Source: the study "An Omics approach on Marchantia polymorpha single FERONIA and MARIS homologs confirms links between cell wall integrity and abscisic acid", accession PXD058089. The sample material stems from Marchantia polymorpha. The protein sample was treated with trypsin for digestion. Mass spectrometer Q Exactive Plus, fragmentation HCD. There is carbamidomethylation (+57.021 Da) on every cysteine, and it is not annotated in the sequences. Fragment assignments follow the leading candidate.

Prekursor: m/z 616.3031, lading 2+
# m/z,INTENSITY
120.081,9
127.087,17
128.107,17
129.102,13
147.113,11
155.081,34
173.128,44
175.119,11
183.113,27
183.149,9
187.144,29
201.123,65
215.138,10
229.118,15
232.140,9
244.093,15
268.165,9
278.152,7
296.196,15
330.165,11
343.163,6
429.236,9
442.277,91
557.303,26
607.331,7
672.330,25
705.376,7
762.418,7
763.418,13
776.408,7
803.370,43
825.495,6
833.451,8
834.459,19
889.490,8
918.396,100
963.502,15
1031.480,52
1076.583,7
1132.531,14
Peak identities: 175.119 -> y1, 232.140 -> y2, 442.277 -> y4, 557.303 -> y5, 672.330 -> y6, 803.370 -> y7, 918.396 -> y8, 1031.480 -> y9, 1132.531 -> y10, 201.123 -> b2, 429.236 -> b4, 183.113 -> b2-H2O, 296.196 -> b3-H2O, 173.128 -> a2, 187.144 -> internal-TI-CO, 215.138 -> internal-TI, 229.118 -> internal-ID, 268.165 -> internal-PIG, 330.165 -> internal-TID
Candidate: VTIDMDDPIGR [almost certain, 99%]
Modified residues: none
Bond coverage: 9 of 10
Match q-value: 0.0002
Measured neutral mass: 1230.592 Da
Residues whose order the peaks leave open: P8-I9